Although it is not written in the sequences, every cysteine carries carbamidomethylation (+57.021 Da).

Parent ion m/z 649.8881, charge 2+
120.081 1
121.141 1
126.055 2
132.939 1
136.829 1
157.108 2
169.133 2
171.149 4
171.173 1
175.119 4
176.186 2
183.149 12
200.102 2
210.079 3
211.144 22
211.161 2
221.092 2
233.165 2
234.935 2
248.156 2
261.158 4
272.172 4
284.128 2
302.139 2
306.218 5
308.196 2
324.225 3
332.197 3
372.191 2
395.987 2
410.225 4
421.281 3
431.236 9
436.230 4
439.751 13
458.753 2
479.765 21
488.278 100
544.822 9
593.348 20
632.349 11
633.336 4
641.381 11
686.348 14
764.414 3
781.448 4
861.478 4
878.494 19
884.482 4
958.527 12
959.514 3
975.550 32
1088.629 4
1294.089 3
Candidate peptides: {"LPLPPPQQRPR": "99%"}
Molecular formula: C59H99N19O14; Precursor mass error: -0.2 ppm; Intensity explained: 77%; Bonds covered: 7 of 10; Precursor neutral mass: 1297.762 Da
Ions assigned:
- 175.119: y1
- 272.172: y2
- 781.448: y6
- 878.494: y7
- 439.751: y7^2
- 975.550: y8
- 488.278: y8^2
- 1088.629: y9
- 544.822: y9^2
- 593.348: y10^2
- 211.144: b2
- 324.225: b3
- 421.281: b4
- 157.108: y1-H2O
- 764.414: y6-NH3
- 861.478: y7-NH3
- 431.236: y7-NH3^2
- 958.527: y8-NH3
- 479.765: y8-NH3^2
- 306.218: b3-H2O
- 183.149: a2
- 641.381: p-NH3^2
- 308.196: int(PLP)

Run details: The analysed material came from Homo sapiens. Enzyme used for proteolysis: trypsin. Fragmentation was done with HCD.